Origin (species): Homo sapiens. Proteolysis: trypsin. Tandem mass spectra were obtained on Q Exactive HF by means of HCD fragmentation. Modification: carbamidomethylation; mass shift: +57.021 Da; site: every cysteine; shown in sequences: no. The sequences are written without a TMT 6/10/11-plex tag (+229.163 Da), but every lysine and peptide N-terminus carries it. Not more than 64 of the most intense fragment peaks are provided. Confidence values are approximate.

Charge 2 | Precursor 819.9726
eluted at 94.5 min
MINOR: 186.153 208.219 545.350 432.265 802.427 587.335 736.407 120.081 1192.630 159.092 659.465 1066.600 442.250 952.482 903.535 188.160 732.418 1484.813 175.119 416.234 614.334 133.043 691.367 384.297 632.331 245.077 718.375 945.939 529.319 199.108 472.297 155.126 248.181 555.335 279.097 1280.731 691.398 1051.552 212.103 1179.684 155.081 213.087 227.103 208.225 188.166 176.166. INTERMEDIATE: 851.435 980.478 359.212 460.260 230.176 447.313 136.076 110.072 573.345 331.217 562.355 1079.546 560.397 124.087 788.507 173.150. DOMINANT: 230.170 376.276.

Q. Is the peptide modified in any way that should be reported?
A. No, there is none to report.

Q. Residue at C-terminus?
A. The residue is lysine (K).

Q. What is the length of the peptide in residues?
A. Peptide length = 10 residues.

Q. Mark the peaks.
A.
- y1 +K, 376.28
- y2 +A, 447.31
- y3 +L, 560.40
- y4 +V, 659.47
- y5 +E, 788.51
- y6 +D, 903.54
- y7 +Y, 1066.60
- y8 +L, 1179.68
- y9 +T, 1280.73
- b1 +E, 359.21
- b2 +T, 460.26
- b3 +L, 573.35
- b4 +Y, 736.41
- b5 +D, 851.44
- b6 +E, 980.48
- b7 +V, 1079.55
- b8 +L, 1192.63
- b2-H2O, 442.25
- b3-H2O, 555.34
- a1, 331.22
- a2, 432.27
- a3, 545.35
- a6, 952.48
- a7, 1051.55
- internal-DE, 245.08
- internal-YD, 279.10
- immonium Y, 136.08
- tag ion, 230.17

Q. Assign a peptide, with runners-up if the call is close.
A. ETLYDEVLAK 0.99

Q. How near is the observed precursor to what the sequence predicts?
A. Taking 819.9714 as the calculated m/z, the error equals +1.5 ppm.

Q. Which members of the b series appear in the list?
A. b1, b2, b3, b4, b5, b6, b7 and b8.

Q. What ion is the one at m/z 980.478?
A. m/z 980.478: b6, the first 6 residues (ETLYDE), charge 1+.